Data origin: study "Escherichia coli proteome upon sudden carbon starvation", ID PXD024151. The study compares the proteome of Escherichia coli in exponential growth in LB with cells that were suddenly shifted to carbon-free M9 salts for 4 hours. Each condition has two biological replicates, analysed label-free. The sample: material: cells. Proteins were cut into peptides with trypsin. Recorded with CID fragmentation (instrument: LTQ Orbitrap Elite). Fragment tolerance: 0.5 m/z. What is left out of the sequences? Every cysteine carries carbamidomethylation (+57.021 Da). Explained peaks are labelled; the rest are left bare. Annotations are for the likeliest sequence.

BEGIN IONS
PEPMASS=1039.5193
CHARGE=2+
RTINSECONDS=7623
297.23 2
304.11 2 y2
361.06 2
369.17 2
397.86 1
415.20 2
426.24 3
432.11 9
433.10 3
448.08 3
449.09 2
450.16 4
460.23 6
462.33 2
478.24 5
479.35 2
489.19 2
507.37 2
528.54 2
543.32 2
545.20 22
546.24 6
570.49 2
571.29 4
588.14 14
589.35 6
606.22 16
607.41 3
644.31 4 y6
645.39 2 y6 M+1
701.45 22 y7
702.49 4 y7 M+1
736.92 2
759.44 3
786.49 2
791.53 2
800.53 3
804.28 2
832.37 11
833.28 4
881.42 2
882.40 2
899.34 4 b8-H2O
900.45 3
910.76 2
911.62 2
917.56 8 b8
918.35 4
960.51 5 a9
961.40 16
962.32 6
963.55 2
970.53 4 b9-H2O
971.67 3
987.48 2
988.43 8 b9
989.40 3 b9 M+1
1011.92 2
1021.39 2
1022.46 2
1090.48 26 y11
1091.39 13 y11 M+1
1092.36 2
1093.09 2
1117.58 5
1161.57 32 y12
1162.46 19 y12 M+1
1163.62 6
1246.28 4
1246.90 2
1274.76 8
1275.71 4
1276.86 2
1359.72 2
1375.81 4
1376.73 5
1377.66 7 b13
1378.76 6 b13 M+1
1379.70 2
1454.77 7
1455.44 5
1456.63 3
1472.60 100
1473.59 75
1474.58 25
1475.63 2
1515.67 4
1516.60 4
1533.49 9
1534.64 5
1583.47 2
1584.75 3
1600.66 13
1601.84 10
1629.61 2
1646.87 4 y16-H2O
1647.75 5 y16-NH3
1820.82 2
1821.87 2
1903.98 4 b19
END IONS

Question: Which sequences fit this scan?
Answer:
1. GLRSREM[+15.9949]AAAGNFGGSVPER (confidence 0.99)

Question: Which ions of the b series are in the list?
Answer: b8, b9, b13 and b19.

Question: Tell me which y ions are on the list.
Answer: y2, y6, y7, y11 and y12.

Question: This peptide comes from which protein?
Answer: Uncharacterized protein (AU473_25610, A0AAN1AP01), residues 16 to 35.